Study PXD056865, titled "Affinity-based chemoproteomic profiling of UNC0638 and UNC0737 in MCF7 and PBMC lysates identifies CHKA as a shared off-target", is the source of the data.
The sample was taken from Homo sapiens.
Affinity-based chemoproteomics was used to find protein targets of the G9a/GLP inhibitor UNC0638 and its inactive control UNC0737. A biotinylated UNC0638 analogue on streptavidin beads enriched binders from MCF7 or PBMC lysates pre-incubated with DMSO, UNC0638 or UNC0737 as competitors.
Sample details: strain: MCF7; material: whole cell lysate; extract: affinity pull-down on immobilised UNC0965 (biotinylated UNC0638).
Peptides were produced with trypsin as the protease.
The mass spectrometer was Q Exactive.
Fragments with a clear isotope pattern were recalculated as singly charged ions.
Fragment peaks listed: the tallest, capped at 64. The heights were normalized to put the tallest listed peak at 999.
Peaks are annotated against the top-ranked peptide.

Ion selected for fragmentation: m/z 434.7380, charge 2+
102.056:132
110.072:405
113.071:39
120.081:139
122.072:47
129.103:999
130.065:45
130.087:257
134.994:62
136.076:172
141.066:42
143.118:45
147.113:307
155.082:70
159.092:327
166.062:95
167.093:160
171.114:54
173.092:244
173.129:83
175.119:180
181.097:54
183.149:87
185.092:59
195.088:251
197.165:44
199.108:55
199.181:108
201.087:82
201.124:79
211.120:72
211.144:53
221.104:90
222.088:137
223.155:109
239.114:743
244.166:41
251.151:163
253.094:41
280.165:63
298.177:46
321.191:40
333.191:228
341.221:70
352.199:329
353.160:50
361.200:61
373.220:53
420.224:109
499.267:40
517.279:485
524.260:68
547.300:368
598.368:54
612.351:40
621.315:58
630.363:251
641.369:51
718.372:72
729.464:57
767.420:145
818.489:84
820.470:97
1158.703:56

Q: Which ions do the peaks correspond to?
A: 147.113 y1 | 333.191 y2 | 420.224 y3 | 517.279 y4 | 630.363 y5 | 767.420 y6 | 239.114 b2 | 352.199 b3 | 129.103 y1-H2O | 130.087 y1-NH3 | 499.267 y4-H2O | 612.351 y5-H2O | 221.104 b2-H2O | 211.120 a2 | 183.149 int(LP-CO) | 185.092 int(PS) | 211.144 int(LP) | 223.155 int(HL-CO) | 251.151 int(HL) | 280.165 int(LPS-H2O) | 298.177 int(LPS) | 110.072 immonium H | 159.092 immonium W

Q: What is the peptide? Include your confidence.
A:
1. THLPSWK	99%